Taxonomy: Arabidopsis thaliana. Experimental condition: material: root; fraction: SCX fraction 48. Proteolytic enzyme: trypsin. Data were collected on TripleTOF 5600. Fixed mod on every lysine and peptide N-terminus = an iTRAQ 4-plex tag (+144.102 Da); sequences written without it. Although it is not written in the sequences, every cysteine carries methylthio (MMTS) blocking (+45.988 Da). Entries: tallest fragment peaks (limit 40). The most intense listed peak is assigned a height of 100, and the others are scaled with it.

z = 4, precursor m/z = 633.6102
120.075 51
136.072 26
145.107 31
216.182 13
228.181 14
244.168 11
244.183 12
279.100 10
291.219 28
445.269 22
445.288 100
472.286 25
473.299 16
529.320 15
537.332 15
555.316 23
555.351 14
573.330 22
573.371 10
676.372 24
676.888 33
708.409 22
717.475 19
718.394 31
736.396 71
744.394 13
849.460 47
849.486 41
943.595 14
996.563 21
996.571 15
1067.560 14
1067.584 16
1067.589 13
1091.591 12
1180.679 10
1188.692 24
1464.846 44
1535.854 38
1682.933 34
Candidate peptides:
1) VIDTYLFALYDENLKPGK - 99%
Precursor mass error: +2.7 ppm
Matched intensity: 61%
Cleavages seen: 12 of 17
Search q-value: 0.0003
Matched peaks:
120.075 51 ?
136.072 26 ?
145.107 31 ?
216.182 13 a1
228.181 14 ?
244.168 11 ?
244.183 12 ?
279.100 10 ?
291.219 28 y1
445.269 22 ?
445.288 100 y3
472.286 25 b3
473.299 16 ?
529.320 15 ?
537.332 15 y7²⁺
555.316 23 b4-H2O
555.351 14 ?
573.330 22 b4
573.371 10 ?
676.372 24 y9²⁺
676.888 33 ?
708.409 22 a5
717.475 19 y4
718.394 31 b5-H2O
736.396 71 b5
744.394 13 ?
849.460 47 ?
849.486 41 b6
943.595 14 ?
996.563 21 b7
996.571 15 ?
1067.560 14 ?
1067.584 16 ?
1067.589 13 b8
1091.591 12 ?
1180.679 10 b9
1188.692 24 y8
1464.846 44 y10
1535.854 38 y11
1682.933 34 y12